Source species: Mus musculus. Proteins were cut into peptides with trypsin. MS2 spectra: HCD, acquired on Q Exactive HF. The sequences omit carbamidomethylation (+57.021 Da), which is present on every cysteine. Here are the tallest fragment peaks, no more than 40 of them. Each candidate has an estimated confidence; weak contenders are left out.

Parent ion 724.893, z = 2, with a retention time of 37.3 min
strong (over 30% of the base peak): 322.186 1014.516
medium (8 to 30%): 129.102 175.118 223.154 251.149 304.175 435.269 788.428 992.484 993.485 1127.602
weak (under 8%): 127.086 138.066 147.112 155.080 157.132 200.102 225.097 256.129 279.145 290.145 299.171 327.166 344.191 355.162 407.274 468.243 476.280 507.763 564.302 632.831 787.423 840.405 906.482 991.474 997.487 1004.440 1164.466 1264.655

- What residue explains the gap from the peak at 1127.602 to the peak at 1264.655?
  The residue matching the gap of 137.053 is histidine (H), residue mass 137.059.

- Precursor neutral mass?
  1447.771 Da, the result of (m/z minus 1.00728) times 2.

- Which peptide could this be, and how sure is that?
  AIHLPEQLKEDR (0.99)

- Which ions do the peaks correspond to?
  157.132: a2, 175.118: y1, 223.154: IH-28 internal, 251.149: IH internal, 290.145: y2, 304.175: b3-18, 322.186: b3, 355.162: PEQ internal, 407.274: a4, 435.269: b4, 468.243: LPEQ internal, 507.763: y8^2+, 564.302: y9^2+, 632.831: y10^2+, 788.428: y6, 997.487: y8-17, 1014.516: y8, 1127.602: y9, 1264.655: y10

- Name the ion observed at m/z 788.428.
  The m/z 788.428 peak is y6, meaning the last 6 residues (QLKEDR), charge 1+.

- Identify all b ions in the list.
  b3 and b4.

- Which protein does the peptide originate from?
  Testis-expressed protein 10 (Tex10, Q3URQ0), residues 37 to 48.